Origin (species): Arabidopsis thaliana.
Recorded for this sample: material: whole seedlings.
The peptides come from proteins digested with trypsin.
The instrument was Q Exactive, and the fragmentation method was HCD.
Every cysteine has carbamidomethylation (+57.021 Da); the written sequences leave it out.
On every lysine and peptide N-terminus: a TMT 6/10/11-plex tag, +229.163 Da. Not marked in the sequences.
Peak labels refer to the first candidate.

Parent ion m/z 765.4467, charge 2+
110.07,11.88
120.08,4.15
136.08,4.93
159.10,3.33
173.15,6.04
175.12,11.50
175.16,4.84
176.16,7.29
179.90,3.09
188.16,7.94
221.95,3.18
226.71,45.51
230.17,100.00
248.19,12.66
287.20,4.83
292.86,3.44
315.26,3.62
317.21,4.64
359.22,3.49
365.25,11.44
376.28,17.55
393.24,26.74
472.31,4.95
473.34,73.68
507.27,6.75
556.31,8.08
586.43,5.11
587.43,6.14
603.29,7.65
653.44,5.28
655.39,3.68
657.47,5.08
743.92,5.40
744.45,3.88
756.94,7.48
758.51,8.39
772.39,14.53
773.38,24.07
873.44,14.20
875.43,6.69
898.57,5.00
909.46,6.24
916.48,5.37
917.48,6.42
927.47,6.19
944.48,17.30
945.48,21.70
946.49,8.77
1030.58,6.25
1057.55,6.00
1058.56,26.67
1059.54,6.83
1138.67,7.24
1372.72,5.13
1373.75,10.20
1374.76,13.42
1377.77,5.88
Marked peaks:
376.28 y1 +K
473.34 y2 +P
586.43 y3 +L
657.47 y4 +A
758.51 y5 +T
393.24 b1 +Y
556.31 b2 +Y
772.39 b4 +TD
873.44 b5 +T
944.48 b6 +A
1057.55 b7 +L
365.25 a1
916.48 a6
756.94 precursor-NH3 2+
136.08 immonium Y
230.17 tag ion
Possible identities:
1. YYTDTALPK (0.99)
Modified residues: only the fixed ones
Explained intensity: 48%
Residues whose order the peaks leave open: T3-D4